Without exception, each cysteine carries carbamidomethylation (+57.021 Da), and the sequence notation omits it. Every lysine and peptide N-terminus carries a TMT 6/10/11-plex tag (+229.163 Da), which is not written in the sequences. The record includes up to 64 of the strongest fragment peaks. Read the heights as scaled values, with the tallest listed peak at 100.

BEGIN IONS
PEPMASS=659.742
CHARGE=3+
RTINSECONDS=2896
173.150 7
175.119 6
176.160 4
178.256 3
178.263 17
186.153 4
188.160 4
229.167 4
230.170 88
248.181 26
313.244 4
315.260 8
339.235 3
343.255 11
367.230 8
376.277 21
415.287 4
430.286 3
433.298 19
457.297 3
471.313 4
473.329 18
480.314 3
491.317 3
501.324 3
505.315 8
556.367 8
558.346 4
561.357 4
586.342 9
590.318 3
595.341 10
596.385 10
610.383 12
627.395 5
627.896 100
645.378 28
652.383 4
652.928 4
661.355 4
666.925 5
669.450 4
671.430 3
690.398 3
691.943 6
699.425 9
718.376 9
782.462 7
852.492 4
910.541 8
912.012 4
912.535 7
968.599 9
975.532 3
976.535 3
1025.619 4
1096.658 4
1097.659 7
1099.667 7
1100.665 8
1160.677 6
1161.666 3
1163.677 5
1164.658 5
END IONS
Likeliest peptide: HLDGKPLIPDGK (prob. 99%)
Mods: only the fixed ones | Cleavages seen: 8 of 11 | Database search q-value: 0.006 | Observed mass: 1976.204 Da | Termini: one end was not made by the enzyme
Peak identities:
cleaved tag: 230.17
a1+: 339.24
b1+: 367.23
y1+: 376.28
y2-H2O+: 415.29
y2+: 433.30
b2+: 480.31
b5++: 505.32
b3+: 595.34
b7++: 610.38
y4+: 645.38
b8++: 666.93
y9++: 691.94
y7+: 968.60

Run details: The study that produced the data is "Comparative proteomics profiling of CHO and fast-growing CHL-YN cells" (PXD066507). The analysed material came from Cricetulus griseus. The sample: tmt channels: CHO-K1-IgG cells, CHL-YN-IgG cells, lung tissue (triplicates); fraction: 12. Protease for the digest: trypsin. Instrument: Orbitrap Fusion Lumos (fragmentation by HCD).